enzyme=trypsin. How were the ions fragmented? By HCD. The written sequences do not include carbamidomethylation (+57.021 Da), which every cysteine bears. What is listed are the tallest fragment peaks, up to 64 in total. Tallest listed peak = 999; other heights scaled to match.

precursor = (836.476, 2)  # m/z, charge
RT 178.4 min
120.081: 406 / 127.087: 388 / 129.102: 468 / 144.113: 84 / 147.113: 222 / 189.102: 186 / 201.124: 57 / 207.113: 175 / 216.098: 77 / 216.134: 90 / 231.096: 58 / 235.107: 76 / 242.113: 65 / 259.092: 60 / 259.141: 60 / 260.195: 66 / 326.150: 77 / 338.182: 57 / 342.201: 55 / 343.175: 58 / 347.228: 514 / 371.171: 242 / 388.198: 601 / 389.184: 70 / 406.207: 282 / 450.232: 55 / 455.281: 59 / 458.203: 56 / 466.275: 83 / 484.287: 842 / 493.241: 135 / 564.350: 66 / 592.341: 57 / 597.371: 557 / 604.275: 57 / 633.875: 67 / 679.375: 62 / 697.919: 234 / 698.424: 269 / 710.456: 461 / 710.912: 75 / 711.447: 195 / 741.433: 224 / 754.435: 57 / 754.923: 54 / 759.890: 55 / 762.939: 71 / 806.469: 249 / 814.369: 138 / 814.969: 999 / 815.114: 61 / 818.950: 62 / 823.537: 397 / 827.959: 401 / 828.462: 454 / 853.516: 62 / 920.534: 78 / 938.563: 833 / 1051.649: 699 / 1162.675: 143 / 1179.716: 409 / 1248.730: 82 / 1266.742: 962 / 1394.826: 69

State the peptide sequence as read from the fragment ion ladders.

The neutral mass is 1670.937 Da for the 2+ precursor at m/z 836.476.

y series | from C-terminus | start H2O + H+ (19.018):
y1 147.113: +128.095 = K
y2 260.195: +113.082 = L/I
y3 347.228: +87.033 = S
y4 484.287: +137.059 = H
y5 597.371: +113.084 = L/I
y6 710.456: +113.085 = L/I
y7 823.537: +113.081 = L/I
y8 938.563: +115.026 = D
y9 1051.649: +113.086 = L/I
y10 1179.716: +128.067 = Q
y11 1266.742: +87.026 = S
y12 1394.826: +128.084 = K
Remainder from the last y ion to MH+: 277.12 = possibly N + Y (order not shown)

b ladder, read from the N-terminal end, beginning with a proton (1.007):
b? 406.207: +405.200 = a stretch of undetermined residues
b? 493.241: +87.034 = S

So far the sequence reads [277.12 Da]KSQLDLLLHSLK, with masses in place of the unread parts. Each L may be isoleucine.

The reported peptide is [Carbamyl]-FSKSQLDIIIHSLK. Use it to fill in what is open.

The gap of 277.12 is [Carbamyl]-FS, calculated 277.106.
Whole peptide: calculated 1670.936 Da, measured 1670.937.

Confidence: 99%
Labelled peaks: 120.081 = imm F, 129.102 = y1-H2O, 147.113 = y1, 201.124 = int(SL), 216.098 = int(SQ), 216.134 = int(SK), 260.195 = y2, 338.182 = int(IHS), 342.201 = int(LDI), 347.228 = y3, 388.198 = b3-H2O, 389.184 = b3-NH3, 406.207 = b3, 466.275 = y4-H2O, 484.287 = y4, 493.241 = b4, 597.371 = y5, 604.275 = b5-NH3, 633.875 = y11^2, 697.919 = y12^2, 698.424 = y12^2+i, 710.456 = y6, 741.433 = y13^2, 823.537 = y7, 827.959 = precursor-NH3^2, 828.462 = precursor-NH3^2+i, 938.563 = y8, 1051.649 = y9, 1162.675 = y10-NH3, 1179.716 = y10, 1248.730 = y11-H2O, 1266.742 = y11, 1394.826 = y12